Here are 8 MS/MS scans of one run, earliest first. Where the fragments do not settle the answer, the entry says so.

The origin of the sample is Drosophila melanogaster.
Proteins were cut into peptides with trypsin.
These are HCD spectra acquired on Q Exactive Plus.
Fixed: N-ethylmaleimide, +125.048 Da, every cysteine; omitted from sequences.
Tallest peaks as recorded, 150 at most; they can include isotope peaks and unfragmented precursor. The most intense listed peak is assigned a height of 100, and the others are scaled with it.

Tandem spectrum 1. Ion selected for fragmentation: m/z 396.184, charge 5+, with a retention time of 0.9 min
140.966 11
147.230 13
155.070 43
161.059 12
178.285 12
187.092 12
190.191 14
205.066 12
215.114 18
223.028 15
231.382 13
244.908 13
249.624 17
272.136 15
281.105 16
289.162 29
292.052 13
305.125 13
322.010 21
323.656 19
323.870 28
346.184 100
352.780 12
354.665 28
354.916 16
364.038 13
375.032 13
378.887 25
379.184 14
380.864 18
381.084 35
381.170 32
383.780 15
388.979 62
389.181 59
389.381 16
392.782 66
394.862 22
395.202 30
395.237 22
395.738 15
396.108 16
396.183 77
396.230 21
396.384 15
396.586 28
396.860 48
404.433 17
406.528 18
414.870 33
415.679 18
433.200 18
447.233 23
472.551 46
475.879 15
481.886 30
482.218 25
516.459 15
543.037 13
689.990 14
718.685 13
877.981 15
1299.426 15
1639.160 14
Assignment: HKQHDDSKDQSHSTGGGR
Confidence: probable, 90%
Could also be: -
From protein: Eukaryotic translation initiation factor 4G2, isoform A (eIF4G2, Q9VCH1); Neutral mass: 1975.884 Da
Annotated peaks:
- 289.162: y3+
- 346.184: y4+
- 447.233: y5+
- 323.656: b5++
- 381.170: b6++
- 481.886: b12+++
- 215.114: y2-NH3+
- 272.136: y3-NH3+
- 415.679: b7-H2O++
- 392.782: parent-NH3^5
- 396.183: parent^5
- 396.384: parent^5 isotope
- 396.586: parent^5 2nd isotope
- 482.218: b12+++ isotope

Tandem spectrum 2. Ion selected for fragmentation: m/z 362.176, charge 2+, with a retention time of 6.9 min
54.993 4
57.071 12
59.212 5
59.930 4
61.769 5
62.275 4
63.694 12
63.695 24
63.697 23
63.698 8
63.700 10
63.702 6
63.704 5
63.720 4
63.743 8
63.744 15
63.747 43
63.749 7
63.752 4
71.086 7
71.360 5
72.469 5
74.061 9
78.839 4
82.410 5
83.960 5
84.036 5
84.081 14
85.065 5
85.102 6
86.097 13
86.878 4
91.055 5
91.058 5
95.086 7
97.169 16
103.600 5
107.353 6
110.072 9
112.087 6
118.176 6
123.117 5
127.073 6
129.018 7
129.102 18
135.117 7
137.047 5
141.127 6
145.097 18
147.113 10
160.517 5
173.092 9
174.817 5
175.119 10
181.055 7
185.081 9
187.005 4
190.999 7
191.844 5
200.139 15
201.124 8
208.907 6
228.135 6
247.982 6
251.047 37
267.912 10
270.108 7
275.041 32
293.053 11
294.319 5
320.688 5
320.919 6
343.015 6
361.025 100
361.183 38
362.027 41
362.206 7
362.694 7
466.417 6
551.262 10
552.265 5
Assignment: unassigned
Neutral mass: 722.337 Da

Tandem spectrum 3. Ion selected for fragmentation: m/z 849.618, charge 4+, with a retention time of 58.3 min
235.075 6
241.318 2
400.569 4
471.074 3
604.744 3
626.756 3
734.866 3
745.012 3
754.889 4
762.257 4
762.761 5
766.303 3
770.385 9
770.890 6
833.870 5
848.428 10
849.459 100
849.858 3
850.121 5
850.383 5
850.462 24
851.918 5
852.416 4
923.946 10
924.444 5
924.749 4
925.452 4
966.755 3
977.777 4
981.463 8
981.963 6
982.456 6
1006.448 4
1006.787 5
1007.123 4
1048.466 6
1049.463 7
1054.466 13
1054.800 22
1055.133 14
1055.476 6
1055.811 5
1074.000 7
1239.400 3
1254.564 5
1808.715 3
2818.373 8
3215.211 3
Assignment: SM[+15.9949]GSSGTGHAGDSTGQDGSYADVDARGQAQQPQR
Confidence: probable, 90%
Could also be: -
From protein: Hermes, isoform A (hrm, Q7JWI7); Neutral mass: 3394.443 Da
Annotated peaks:
- 734.866: y13++
- 770.385: y14++
- 851.918: y15++
- 923.946: y17++
- 981.463: y18++
- 1074.000: y20++
- 924.749: y27+++
- 1006.448: y30+++
- 1054.466: y32+++
- 235.075: b2+
- 770.890: y14++ isotope
- 852.416: y15++ isotope
- 924.444: y17++ isotope
- 981.963: y18++ isotope
- 982.456: y18++ 2nd isotope
- 1006.787: y30+++ isotope
- 1007.123: y30+++ 2nd isotope
- 1054.800: y32+++ isotope
- 1055.133: y32+++ 2nd isotope
- 1055.476: y32+++ 3rd isotope

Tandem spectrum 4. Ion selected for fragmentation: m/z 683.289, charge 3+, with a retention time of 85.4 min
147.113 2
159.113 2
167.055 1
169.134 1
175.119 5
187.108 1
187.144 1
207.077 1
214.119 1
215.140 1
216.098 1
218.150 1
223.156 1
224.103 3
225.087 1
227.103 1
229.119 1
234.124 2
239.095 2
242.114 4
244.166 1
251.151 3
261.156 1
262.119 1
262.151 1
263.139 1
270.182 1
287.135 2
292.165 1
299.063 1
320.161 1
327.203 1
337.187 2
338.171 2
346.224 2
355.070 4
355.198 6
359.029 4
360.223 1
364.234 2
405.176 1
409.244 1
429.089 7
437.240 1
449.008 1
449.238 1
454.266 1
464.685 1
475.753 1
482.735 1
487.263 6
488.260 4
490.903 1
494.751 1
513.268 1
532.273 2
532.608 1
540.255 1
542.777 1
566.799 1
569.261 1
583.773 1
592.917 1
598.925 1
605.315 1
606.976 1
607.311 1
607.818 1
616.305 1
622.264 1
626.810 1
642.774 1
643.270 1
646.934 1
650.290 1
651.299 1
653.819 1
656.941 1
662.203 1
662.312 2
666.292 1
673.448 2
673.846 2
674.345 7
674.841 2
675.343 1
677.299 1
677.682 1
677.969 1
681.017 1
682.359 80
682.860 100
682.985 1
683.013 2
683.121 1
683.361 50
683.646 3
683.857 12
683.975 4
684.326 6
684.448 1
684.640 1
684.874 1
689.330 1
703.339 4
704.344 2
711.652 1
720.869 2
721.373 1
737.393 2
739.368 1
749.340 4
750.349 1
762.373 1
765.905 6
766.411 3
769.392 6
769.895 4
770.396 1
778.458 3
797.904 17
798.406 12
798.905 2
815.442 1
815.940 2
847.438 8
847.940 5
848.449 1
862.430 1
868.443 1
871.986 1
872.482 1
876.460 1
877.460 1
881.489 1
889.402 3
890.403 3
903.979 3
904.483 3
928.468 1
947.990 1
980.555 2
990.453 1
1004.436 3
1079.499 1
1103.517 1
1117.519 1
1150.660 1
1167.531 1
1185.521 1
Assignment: unassigned
Neutral mass: 2046.845 Da

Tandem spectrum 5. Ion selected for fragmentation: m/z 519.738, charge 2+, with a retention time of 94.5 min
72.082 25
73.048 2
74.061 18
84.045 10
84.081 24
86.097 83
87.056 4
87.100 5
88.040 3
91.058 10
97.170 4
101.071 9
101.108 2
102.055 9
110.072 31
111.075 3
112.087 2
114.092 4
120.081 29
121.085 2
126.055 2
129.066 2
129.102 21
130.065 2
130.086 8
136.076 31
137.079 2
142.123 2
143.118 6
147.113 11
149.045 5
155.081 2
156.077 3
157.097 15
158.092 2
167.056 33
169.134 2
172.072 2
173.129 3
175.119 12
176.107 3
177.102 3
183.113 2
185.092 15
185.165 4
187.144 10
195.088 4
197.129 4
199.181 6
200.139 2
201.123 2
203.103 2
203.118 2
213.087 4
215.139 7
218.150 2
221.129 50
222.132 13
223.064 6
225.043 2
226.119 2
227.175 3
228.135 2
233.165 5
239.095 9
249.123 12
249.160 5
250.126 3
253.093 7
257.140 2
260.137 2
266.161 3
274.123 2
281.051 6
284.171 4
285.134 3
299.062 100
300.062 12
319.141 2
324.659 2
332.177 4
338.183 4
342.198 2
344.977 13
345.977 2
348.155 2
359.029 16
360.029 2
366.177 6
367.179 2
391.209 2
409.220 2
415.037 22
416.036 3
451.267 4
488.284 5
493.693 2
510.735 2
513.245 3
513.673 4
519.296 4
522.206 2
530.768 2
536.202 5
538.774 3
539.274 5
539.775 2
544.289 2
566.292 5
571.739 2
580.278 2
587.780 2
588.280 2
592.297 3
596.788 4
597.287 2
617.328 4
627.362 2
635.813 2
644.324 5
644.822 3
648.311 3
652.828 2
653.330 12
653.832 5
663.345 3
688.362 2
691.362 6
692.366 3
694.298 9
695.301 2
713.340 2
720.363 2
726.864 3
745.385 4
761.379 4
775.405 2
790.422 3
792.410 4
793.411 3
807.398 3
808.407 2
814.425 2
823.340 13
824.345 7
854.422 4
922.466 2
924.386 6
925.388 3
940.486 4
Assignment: KSEQYCR
Confidence: possible, 45%
Could also be: LTEGCSFR picked at isotope +1 [unlikely, 10%]; something unlisted [possible, 45%]
Another sequence also explains some of the peaks.
Neutral mass: 1037.461 Da
Annotated peaks for the leading candidate:
- 175.119: y1+
- 694.298: y4+
- 823.340: y5+
- 158.092: y1-NH3+
- 101.108: a1+
- 510.735: parent-H2O++
- 84.045: imm. E-H2O
- 84.081: imm. K-NH3
- 101.071: imm. Q
- 102.055: imm. E
- 112.087: imm. R-NH3
- 136.076: imm. Y
- 137.079: imm. Y isotope
- 695.301: y4+ isotope
- 824.345: y5+ isotope

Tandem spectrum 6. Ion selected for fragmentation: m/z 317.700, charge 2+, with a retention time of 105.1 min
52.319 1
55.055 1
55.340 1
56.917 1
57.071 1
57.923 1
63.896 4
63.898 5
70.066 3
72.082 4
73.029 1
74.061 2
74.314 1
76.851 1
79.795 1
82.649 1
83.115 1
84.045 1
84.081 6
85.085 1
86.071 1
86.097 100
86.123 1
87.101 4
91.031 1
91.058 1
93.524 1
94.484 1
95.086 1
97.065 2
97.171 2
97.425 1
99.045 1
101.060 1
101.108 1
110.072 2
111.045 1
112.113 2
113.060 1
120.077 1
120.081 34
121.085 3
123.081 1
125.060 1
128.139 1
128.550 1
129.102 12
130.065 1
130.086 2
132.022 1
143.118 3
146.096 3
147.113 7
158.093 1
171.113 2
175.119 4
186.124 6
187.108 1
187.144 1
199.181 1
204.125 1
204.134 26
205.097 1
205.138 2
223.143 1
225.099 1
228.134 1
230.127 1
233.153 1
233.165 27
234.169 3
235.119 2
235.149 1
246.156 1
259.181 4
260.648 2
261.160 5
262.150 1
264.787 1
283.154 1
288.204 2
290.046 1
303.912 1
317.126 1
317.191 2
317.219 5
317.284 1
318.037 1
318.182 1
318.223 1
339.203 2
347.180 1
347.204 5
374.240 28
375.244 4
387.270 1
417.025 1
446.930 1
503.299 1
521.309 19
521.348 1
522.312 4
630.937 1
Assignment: unassigned
Neutral mass: 633.385 Da

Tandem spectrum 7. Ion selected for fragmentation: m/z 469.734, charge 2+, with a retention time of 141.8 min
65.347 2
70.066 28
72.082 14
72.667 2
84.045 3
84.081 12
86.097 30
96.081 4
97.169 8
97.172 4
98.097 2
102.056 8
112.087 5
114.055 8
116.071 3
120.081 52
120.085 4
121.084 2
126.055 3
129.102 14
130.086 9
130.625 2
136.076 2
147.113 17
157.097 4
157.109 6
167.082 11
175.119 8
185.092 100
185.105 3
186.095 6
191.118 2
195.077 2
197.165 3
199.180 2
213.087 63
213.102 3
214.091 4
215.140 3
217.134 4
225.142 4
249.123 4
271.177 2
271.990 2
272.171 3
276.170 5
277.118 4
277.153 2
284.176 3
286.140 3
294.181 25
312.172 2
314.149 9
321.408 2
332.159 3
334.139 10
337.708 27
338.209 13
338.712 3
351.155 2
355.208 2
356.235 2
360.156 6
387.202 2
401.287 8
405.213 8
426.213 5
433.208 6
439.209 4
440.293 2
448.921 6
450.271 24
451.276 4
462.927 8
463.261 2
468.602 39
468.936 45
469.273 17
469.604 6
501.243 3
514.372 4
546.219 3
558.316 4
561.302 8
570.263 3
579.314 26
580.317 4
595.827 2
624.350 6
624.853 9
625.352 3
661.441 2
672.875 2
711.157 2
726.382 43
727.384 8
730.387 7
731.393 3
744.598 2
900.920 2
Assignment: unknown
Neutral mass: 937.453 Da

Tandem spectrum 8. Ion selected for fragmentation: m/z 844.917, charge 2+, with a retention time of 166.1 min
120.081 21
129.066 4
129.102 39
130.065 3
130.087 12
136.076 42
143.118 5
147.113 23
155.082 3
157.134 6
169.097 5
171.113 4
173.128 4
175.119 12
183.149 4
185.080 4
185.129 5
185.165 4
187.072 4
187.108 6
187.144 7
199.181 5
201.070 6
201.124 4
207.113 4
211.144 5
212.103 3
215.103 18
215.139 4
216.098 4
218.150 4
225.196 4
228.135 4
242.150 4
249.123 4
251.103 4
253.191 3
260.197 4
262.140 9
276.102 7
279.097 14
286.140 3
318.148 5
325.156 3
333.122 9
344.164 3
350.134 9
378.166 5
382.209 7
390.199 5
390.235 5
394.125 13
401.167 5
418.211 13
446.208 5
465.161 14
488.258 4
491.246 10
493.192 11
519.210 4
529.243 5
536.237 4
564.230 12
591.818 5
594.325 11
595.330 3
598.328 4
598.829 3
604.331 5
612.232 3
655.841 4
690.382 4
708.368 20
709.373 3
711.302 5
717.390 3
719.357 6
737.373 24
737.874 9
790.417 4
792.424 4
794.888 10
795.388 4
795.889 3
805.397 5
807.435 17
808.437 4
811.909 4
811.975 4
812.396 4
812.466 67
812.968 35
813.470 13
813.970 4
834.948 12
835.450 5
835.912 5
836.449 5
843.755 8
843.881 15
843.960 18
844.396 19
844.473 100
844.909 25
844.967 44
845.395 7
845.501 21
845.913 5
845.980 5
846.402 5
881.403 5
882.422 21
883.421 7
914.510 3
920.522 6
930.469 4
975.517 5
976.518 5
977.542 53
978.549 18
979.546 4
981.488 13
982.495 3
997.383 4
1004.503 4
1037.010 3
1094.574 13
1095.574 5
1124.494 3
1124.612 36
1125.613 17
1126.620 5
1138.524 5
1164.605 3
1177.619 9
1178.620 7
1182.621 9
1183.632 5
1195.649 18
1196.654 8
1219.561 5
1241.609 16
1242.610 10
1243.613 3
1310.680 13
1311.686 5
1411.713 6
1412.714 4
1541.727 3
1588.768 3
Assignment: no reliable match
Neutral mass: 1687.819 Da